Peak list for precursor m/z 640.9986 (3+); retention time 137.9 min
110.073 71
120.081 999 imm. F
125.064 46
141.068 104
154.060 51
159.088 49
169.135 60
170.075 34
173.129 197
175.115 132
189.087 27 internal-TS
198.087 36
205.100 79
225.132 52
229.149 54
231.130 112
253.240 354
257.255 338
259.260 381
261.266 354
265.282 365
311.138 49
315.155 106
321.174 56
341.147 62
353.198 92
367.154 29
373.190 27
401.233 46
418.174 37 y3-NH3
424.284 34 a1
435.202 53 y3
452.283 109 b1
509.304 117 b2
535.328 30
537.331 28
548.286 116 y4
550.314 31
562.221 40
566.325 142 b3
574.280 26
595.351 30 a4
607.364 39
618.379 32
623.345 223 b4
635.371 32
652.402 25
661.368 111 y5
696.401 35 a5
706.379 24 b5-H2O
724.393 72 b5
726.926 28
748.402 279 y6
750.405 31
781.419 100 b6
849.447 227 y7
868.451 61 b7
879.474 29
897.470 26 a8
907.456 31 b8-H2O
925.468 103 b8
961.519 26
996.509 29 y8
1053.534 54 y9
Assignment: [TMTpro]-FGGGTGSGFTSLLMER (confidence 0.99)
Modified residues: a TMTpro tag on the N-terminus | Elemental formula: C78[13C]7H134N20[15N]2O26S | Monoisotopic mass: 1919.9736 Da | Backbone bonds with an ion: 13 of 15 | Neutral mass: 1919.974 Da | Specificity: one end was not made by the enzyme | Order not shown by the fragments: M14-R16

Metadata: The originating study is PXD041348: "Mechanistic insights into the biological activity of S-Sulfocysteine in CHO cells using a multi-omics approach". Species of origin: Cricetulus griseus. Recorded for this sample: run type: fraction series; strain: CHO-K1 GS; material: cells; extract: tryptic peptides, high pH reversed-phase fraction; fraction: fraction 4. Digestion of the proteins employed trypsin. Mass spectrometer: timsTOF Pro.